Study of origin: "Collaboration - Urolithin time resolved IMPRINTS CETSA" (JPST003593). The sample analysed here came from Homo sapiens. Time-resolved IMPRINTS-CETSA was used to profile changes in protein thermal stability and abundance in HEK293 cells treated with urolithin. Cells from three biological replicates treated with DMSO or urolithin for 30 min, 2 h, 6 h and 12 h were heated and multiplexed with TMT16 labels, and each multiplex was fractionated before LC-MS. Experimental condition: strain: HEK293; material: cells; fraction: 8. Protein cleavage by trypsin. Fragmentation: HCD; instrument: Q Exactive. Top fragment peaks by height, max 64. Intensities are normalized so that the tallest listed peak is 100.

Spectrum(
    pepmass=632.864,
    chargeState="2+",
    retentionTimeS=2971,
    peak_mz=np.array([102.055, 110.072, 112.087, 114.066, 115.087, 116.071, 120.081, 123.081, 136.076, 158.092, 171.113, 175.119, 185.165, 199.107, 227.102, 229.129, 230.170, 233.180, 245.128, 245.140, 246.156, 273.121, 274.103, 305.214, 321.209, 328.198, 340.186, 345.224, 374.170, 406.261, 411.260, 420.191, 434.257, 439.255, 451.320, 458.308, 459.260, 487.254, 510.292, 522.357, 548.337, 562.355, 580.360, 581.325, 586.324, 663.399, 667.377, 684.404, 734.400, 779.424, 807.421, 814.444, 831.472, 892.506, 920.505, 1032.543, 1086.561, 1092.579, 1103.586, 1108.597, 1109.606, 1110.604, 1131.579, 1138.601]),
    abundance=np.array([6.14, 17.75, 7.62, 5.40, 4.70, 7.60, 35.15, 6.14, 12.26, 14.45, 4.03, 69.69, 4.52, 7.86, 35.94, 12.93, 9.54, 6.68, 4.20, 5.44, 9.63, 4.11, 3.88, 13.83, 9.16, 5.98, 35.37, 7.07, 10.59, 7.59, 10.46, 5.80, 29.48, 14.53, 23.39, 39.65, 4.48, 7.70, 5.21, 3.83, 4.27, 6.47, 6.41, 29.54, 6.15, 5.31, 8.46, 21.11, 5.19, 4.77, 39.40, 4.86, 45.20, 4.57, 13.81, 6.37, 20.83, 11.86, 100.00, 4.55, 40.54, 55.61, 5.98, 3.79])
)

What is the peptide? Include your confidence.
(tmtpro)-EFPELVAR
Confidence: 99%

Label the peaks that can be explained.
102.055 [E immonium], 112.087 [R-NH3 immonium], 120.081 [F immonium], 158.092 [y(1)-NH3+], 171.113 [internal VA], 175.119 [y(1)+], 199.107 [internal PE-CO], 227.102 [internal PE], 229.129 [y(2)-NH3+], 245.128 [internal FP], 246.156 [y(2)+], 305.214 [intact tag], 328.198 [y(3)-NH3+], 340.186 [internal PEL], 345.224 [y(3)+], 374.170 [internal FPE], 406.261 [a(1)+], 434.257 [b(1)+], 439.255 [internal PELV], 458.308 [y(4)+], 487.254 [internal FPEL], 510.292 [internal PELVA], 581.325 [b(2)+], 667.377 [y(6)-NH3+], 684.404 [y(6)+], 779.424 [a(4)+], 807.421 [b(4)+], 814.444 [y(7)-NH3+], 831.472 [y(7)+], 892.506 [a(5)+], 920.505 [b(5)+]

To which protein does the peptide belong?
Protein ecdysoneless homolog (ECD, O95905), residues 101 to 108.

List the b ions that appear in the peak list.
b1, b2, b4 and b5.

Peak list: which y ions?
y1, y2, y3, y4, y6 and y7.